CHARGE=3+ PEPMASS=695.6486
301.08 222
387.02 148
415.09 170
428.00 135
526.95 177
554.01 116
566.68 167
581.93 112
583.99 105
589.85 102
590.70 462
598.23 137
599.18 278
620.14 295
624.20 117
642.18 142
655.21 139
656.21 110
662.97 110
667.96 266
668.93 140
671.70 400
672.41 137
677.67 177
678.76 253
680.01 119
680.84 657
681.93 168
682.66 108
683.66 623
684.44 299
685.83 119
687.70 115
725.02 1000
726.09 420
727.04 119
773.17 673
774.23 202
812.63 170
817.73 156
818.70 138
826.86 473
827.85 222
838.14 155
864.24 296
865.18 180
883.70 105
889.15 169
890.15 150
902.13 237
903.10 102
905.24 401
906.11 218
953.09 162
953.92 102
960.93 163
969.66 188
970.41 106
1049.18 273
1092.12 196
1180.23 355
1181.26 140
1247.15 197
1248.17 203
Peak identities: y4+ = 554.01; y5+ = 667.96; y6+ = 725.02; y7+ = 838.14; y8+ = 953.09; y11++ = 655.21; y14++ = 826.86; b6+ = 662.97; b8+ = 889.15; b10++ = 566.68; b11+ = 1247.15; b11++ = 624.20; b12++ = 680.84; b12-H2O++ = 671.70; b16++ or y16++ = 905.24; y5+ isotope = 668.93; y6+ isotope = 726.09; y8+ isotope = 953.92
Sequence: EFGVDDLLNEDLGNDYEK
Match probability: 99%
Alternatives: -
PTMs: none
Error: +0.8 ppm
Intensity explained: 36%
Bonds covered: 9 of 17
Observed mass: 2083.924 Da

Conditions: enzyme=trypsin. Peptides were fragmented with CID. Low-resolution MS/MS; allow 0.5 m/z on fragment masses.